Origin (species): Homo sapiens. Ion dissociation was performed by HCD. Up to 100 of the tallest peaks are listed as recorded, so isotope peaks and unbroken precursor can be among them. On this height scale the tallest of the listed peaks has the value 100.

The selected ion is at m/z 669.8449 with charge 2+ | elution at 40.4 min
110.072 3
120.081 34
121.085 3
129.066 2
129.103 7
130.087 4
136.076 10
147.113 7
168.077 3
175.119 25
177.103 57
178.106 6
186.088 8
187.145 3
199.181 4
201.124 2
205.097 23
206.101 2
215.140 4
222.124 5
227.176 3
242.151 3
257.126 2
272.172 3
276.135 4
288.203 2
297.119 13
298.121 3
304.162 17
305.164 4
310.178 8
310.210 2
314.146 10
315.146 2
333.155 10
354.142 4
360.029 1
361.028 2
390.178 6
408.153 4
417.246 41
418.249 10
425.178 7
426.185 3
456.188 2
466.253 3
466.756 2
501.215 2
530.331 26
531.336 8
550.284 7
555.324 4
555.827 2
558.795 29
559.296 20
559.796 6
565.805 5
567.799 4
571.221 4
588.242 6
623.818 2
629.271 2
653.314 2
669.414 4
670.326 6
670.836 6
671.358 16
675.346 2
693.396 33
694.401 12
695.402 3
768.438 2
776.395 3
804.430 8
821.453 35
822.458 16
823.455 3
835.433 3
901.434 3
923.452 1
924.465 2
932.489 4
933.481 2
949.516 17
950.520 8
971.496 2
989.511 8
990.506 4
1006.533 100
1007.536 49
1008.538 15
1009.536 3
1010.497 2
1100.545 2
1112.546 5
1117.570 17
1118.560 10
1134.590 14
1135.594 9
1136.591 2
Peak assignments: 120.081 immonium F, 121.085 immonium F iso1, 136.076 immonium Y, 175.119 y1+, 177.103 a2+, 178.106 a2+ iso1, 186.088 int(QG), 199.181 int(IL-CO), 205.097 b2+, 206.101 b2+ iso1, 227.176 int(IL), 257.126 int(QQ), 276.135 int(FQ), 304.162 y2+, 305.164 y2+ iso1, 314.146 int(QGQ), 315.146 int(QGQ) iso1, 333.155 b3+, 390.178 b4+, 417.246 y3+, 418.249 y3+ iso1, 466.253 y7-H2O++, 466.756 y7-H2O++ iso1, 501.215 b5-NH3+, 530.331 y4+, 531.336 y4+ iso1, 558.795 y9-H2O++, 559.296 y9-H2O++ iso1, 559.796 y9-H2O++ iso2, 567.799 y9++, 629.271 b6-NH3+, 693.396 y5+, 694.401 y5+ iso1, 695.402 y5+ iso2, 804.430 y6-NH3+, 821.453 y6+, 822.458 y6+ iso1, 823.455 y6+ iso2, 932.489 y7-NH3+, 949.516 y7+, 950.520 y7+ iso1, 989.511 y8-NH3+, 990.506 y8-NH3+ iso1, 1006.533 y8+, 1007.536 y8+ iso1, 1008.538 y8+ iso2, 1009.536 y8+ iso3, 1117.570 y9-NH3+, 1134.590 y9+, 1135.594 y9+ iso1, 1136.591 y9+ iso2
Candidate: GFQGQQYILER
Conf.: confident, 99%
Other possibilities: none found
Molecular formula: C60H91N17O18 | Calculated monoisotopic mass: 1337.6728 Da | Mass error: +1.8 ppm | Matched intensity: 79% | Organism: Homo sapiens | Measured neutral mass: 1337.675 Da